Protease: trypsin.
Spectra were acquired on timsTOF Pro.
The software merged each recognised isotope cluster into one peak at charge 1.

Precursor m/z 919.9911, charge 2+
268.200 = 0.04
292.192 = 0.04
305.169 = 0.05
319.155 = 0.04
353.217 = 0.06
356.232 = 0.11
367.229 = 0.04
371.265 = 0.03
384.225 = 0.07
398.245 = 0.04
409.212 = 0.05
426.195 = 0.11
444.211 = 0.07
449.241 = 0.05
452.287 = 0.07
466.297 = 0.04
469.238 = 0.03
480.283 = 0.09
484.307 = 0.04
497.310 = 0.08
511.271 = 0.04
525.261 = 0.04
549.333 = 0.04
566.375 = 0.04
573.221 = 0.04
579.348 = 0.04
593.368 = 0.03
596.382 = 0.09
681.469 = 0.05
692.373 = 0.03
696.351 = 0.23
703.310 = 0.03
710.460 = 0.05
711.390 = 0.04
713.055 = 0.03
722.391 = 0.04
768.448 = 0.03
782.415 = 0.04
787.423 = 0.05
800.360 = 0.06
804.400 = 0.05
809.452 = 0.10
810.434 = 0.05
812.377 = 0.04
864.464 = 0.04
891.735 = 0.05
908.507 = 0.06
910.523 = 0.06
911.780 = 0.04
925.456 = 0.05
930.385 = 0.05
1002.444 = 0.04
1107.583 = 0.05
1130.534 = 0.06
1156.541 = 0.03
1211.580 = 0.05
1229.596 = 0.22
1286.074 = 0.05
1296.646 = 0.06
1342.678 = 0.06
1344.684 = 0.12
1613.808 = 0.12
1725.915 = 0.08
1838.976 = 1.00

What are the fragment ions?
696.351 [y6], 809.452 [y7 +L], 908.507 [y8 +V], 1130.534 [y9 +C[Cysteinyl]], 1229.596 [y10 +V], 1342.678 [y11 +L], 1725.915 [y15], 398.245 [b4], 497.310 [b5 +V], 480.283 [b5-NH3], 593.368 [b6-NH3], 1838.976 [precursor], 384.225 [internal-LGNV]

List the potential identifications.
  LLGNVLVC[Cysteinyl]VLAHHFGK	90%

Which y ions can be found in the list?
y6, y7, y8, y9, y10, y11 and y15.

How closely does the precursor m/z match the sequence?
Since the calculated m/z is 919.9920, the error works out to -1.0 ppm.

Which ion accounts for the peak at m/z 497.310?
It is b5 at m/z 497.310: the first 5 residues (LLGNV), charge 1+.